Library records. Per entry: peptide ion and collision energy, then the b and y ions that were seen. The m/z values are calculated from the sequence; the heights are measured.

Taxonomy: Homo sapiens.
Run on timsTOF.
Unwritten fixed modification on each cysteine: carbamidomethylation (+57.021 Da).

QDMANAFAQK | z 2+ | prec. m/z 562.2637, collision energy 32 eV
<peaks>
(244.0928;410) b2
(275.1714;401) y2
(346.2085;263) y3
(375.1333;156) b3
(446.1704;250) b4
(493.2769;910) y4
(560.2133;281) b5
(564.3140;968) y5
(631.2504;388) b6
(678.3569;861) y6
(749.3940;767) y7
(849.3560;259) b8
(880.4346;629) y8
(977.4146;120) b9
(995.4615;999) y9
</peaks>

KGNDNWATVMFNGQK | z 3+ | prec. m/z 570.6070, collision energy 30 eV
<peaks>
(275.1714;190) y2
(332.1928;336) y3
(358.1616;242) b6²⁺
(393.6801;74) b7²⁺
(415.1936;170) b4
(444.2039;229) b8²⁺
(446.2358;282) y4
(529.2365;103) b5
(559.2584;157) b10²⁺
(593.3042;999) y5
(715.3158;231) b6
(724.3447;486) y6
(786.3529;258) b7
(823.4131;211) y7
(887.4006;276) b8
(924.4608;417) y8
(986.4690;72) b9
(995.4979;168) y9
</peaks>

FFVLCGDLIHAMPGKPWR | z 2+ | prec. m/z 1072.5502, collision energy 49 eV
<peaks>
(295.1441;768) b2
(394.2125;999) b3
(458.2510;219) y3
(724.3487;169) b6
(740.4202;275) y6
(839.3756;269) b7
(871.4607;350) y7
(942.4978;350) y8
(952.4597;219) b8
(1065.5438;375) b9
(1079.5568;500) y9
(1192.6407;162) y10
(1273.6398;237) b11
(1404.6803;556) b12
</peaks>

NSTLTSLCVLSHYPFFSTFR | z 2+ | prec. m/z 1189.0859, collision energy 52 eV
<peaks>
(303.1299;999) b3
(416.2140;759) b4
(901.4567;586) y7
(1288.6110;320) y10
(1476.7151;426) b13
</peaks>

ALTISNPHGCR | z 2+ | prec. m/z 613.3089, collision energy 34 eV
<peaks>
(335.1496;511) y2
(392.1711;424) y3
(529.2300;360) y4
(626.2827;999) y5
(740.3257;186) y6
(827.3577;389) y7
(940.4418;779) y8
(1041.4894;180) y9
(1051.4989;436) b10
</peaks>

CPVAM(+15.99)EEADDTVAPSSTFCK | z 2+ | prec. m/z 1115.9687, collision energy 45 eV
<peaks>
(428.1962;749) b4
(704.2742;999) b6
(826.3763;518) y7
(833.3168;446) b7
(897.4135;464) y8
(904.3539;392) b8
</peaks>

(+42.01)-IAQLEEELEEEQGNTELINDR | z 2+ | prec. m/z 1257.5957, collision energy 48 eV
<peaks>
(355.1976;484) b3
(404.1888;554) y3
(468.2816;780) b4
(517.2729;999) y4
(597.3243;749) b5
(630.3569;585) y5
(726.3668;554) b6
(759.3995;562) y6
(855.4094;375) b7
(860.4472;546) y7
(968.4935;609) b8
(974.4902;835) y8
(1031.5116;273) y9
(1097.5361;359) b9
(1159.5702;882) y10
(1226.5787;367) b10
(1288.6128;343) y11
(1355.6213;273) b11
(1417.6554;414) y12
(1483.6798;687) b12
(1540.7013;211) b13
(1546.6980;250) y13
</peaks>

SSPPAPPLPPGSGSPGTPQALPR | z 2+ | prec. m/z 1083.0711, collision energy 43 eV
<peaks>
(272.1717;239) y2
(440.2140;999) b5
(537.2667;317) b6
(634.3195;436) b7
(681.4042;394) y6
(747.4036;295) b8
(1418.7386;436) y15
</peaks>

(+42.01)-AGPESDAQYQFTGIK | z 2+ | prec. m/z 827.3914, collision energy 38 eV
<peaks>
(418.2660;999) y4
(565.3344;386) y5
(670.2679;460) b7
(856.4564;293) y7
(984.5149;440) y8
(1055.5520;280) y9
(1170.5790;260) y10
(1257.6110;673) y11
(1386.6536;206) y12
(1483.7063;639) y13
</peaks>

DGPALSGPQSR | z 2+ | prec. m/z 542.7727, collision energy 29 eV
<peaks>
(270.1085;231) b3
(341.1456;217) b4
(390.2096;221) y3
(454.2296;307) b5
(487.2623;197) y4
(541.2617;72) b6
(544.2838;497) y5
(631.3158;999) y6
(695.3359;47) b8
(744.3999;485) y7
(815.4370;326) y8
(912.4897;64) y9
(969.5112;47) y10
</peaks>

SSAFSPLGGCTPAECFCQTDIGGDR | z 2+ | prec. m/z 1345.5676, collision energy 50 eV
<peaks>
(404.1888;999) y4
(517.2729;511) y5
(577.2617;533) b6
(690.3457;655) b7
(1021.4367;533) y9
(1065.4669;522) b11
(1168.5051;522) y10
</peaks>

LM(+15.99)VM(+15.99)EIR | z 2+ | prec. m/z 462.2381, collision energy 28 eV
<peaks>
(288.2030;598) y2
(417.2456;776) y3
(564.2810;820) y4
(663.3494;999) y5
(810.3848;660) y6
</peaks>

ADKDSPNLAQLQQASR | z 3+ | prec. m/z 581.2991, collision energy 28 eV
<peaks>
(262.1510;363) y2
(333.1881;310) y3
(351.6983;455) y6²⁺
(364.6641;317) b7²⁺
(421.2061;455) b8²⁺
(456.7247;429) b9²⁺
(461.2467;366) y4
(517.2253;86) b5
(520.7540;313) b10²⁺
(577.2960;999) b11²⁺
(589.3052;297) y5
(614.2780;221) b6
(641.3253;165) b12²⁺
(702.3893;686) y6
(728.3210;580) b7
(830.4479;716) y7
(841.4050;313) b8
(901.4850;228) y8
(912.4421;165) b9
(1014.5691;139) y9
(1040.5007;415) b10
(1153.5848;178) b11
</peaks>

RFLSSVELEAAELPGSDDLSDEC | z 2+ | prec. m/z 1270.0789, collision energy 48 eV
<peaks>
(423.1180;999) y3
(690.3933;480) b6
(853.2880;819) y7
(932.5200;350) b8
(1094.3943;330) y10
(1132.5997;460) b10
(1332.6794;370) b12
(1445.7634;669) b13
(1478.5951;460) y14
</peaks>